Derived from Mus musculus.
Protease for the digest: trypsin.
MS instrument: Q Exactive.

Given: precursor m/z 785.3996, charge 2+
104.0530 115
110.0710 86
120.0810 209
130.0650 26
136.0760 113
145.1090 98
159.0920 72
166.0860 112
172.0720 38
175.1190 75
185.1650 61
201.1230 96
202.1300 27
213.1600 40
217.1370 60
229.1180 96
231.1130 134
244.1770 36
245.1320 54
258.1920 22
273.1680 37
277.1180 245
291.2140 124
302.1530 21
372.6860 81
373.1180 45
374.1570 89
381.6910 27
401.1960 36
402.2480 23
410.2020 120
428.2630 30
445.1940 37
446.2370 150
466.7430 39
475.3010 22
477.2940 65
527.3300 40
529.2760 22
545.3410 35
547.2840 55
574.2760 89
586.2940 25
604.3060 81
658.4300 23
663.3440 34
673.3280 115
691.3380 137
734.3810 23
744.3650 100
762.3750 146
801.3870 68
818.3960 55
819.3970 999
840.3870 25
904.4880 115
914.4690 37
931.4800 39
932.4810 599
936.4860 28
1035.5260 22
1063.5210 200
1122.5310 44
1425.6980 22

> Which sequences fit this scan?
[+144.1021]-VSDTGSAGLMLVEF (high, 99%)

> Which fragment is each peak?
104.0530 = imm M, 120.0810 = imm F, 145.1090 = cleaved tag, 166.0860 = y1, 185.1650 = LV-CO internal, 201.1230 = VE-CO internal, 213.1600 = LV internal, 217.1370 = LM-CO internal, 229.1180 = VE internal, 244.1770 = b1, 245.1320 = LM internal, 277.1180 = y2-H2O, 302.1530 = GLM internal, 446.2370 = b3, 529.2760 = b4-H2O, 547.2840 = b4, 586.2940 = b5-H2O, 604.3060 = b5, 663.3440 = a6, 673.3280 = b6-H2O, 691.3380 = b6, 734.3810 = a7, 744.3650 = b7-H2O, 762.3750 = b7, 801.3870 = b8-H2O, 819.3970 = b8, 904.4880 = a9, 914.4690 = b9-H2O, 932.4810 = b9, 1035.5260 = a10, 1063.5210 = b10

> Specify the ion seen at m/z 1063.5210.
The peak at m/z 1063.5210 comes from b10, that is, the first 10 residues (VSDTGSAGLM), charge 1+.

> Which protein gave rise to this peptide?
Protein disulfide-isomerase A3 (Pdia3, P27773), residues 39 to 52.